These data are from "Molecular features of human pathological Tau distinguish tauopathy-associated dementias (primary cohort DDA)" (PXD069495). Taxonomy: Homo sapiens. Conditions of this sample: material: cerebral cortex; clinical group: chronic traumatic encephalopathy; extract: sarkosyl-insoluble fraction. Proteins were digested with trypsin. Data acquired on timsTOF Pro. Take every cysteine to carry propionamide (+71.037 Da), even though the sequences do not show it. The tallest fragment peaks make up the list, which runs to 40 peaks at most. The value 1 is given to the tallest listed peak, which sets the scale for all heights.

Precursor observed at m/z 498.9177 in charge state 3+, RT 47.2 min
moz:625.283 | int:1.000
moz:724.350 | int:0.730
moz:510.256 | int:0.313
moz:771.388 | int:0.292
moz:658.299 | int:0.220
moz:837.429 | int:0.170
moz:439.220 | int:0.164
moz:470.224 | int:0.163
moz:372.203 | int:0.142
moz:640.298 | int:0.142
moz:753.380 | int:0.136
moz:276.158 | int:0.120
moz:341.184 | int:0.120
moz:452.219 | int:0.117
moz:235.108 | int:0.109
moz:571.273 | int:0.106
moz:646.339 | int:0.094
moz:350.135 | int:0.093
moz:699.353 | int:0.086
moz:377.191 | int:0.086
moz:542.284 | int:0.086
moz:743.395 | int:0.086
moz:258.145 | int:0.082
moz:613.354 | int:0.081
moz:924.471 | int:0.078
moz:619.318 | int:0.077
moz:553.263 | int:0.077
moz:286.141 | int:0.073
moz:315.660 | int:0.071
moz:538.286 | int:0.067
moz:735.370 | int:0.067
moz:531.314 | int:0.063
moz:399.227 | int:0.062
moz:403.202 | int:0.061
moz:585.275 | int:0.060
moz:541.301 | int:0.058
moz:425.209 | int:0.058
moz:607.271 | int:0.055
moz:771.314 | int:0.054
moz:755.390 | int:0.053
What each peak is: y(2) (276.158), y(3) (439.220), y(4) (510.256), y(5) (625.283), y(6) (724.350), y(7) (837.429), y(8) (924.471), y(12)++ (699.353), b(3) (341.184), b(4) (470.224), b(5) (571.273), b(5)++ (286.141), b(6) (658.299), b(7) (771.388), y(2)-H2O (258.145), y(5)-H2O (607.271), b(4)-H2O (452.219), b(5)-H2O (553.263), b(6)-H2O (640.298), b(7)-H2O (753.380), b(7)-H2O++ (377.191), a(7) (743.395), internal AY (235.108), internal DAY (350.135), internal LVDA (399.227)
Rank 1: PDKETSLVDAYEK
Certainty: 99%
Cleavages seen: 10 of 12
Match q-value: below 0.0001
Taxon: Homo sapiens
Observed mass: 1493.731 Da
Cleavage: one end was not made by the enzyme